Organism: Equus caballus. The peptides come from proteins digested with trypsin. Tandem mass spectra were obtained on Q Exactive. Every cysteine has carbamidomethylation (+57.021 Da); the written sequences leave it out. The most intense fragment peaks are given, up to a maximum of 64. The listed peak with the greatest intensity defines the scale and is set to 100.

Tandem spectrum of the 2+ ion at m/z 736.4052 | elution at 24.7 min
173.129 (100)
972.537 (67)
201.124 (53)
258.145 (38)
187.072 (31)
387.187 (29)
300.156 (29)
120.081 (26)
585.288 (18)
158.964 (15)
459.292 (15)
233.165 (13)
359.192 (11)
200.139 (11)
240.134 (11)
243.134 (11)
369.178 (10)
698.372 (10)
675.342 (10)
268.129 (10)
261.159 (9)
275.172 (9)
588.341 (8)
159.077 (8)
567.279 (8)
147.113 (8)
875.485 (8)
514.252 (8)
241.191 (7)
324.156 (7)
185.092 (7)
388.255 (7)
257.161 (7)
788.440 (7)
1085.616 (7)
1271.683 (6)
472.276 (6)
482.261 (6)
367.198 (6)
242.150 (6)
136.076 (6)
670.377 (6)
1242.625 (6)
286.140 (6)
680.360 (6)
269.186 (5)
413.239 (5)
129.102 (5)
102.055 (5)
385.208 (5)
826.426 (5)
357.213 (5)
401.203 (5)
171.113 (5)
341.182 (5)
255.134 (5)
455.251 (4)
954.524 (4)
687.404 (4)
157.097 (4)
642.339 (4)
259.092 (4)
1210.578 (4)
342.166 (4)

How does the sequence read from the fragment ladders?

The neutral mass is 1470.796 Da for the 2+ precursor at m/z 736.4052.

y ions, from the C-terminus, starting at water plus a proton (19.018):
y1 147.113: +128.095 = K
y2 275.172: +128.059 = Q
y3 388.255: +113.083 = L/I
y4 459.292: +71.037 = A
y5 588.341: +129.049 = E
y6 687.404: +99.063 = V
y8 875.485: +188.081 = maybe G + M, or S + T; order not shown
y9 972.537: +97.052 = P
y10 1085.616: +113.079 = L/I
y 1271.683: +186.067 = maybe W, or A + D, or E + G; order not shown
Remainder from the last y ion to MH+: 200.12 = maybe L/I + S, or T + V; order not shown

From the N-terminus, the b series, with one proton (1.007) as its origin:
b2 201.124: +200.117 = maybe L/I + S, or T + V; order not shown
b3 258.145: +57.021 = G
b4 387.187: +129.042 = E

Together the steps give (200.117 Da)GELP(188.081 Da)VEALQK, with each open stretch written as its mass. Leu and Ile weigh the same, so both are written L.

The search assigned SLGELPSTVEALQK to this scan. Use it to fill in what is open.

SL weighs 200.116, for the gap of 200.117.
ST weighs 188.080, for the gap of 188.081.
Peptide mass: 1470.793 Da (calculated).

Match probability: 99%
Assignments:
- 147.113: y1
- 275.172: y2
- 388.255: y3
- 459.292: y4
- 588.341: y5
- 687.404: y6
- 875.485: y8
- 972.537: y9
- 1085.616: y10
- 1271.683: y12
- 201.124: b2
- 258.145: b3
- 387.187: b4
- 129.102: y1-H2O
- 257.161: y2-H2O
- 670.377: y6-NH3
- 954.524: y9-H2O
- 240.134: b3-H2O
- 369.178: b4-H2O
- 482.261: b5-H2O
- 173.129: a2
- 359.192: a4
- 157.097: internal-PS-CO
- 159.077: internal-GE-CO
- 171.113: internal-LG
- 185.092: internal-PS
- 187.072: internal-GE
- 242.150: internal-LQ
- 243.134: internal-EL
- 268.129: internal-PST-H2O
- 286.140: internal-PST
- 300.156: internal-LGE
- 385.208: internal-PSTV
- 401.203: internal-TVEA
- 413.239: internal-LGEL
- 514.252: internal-PSTVE
- 585.288: internal-PSTVEA
- 102.055: imm. E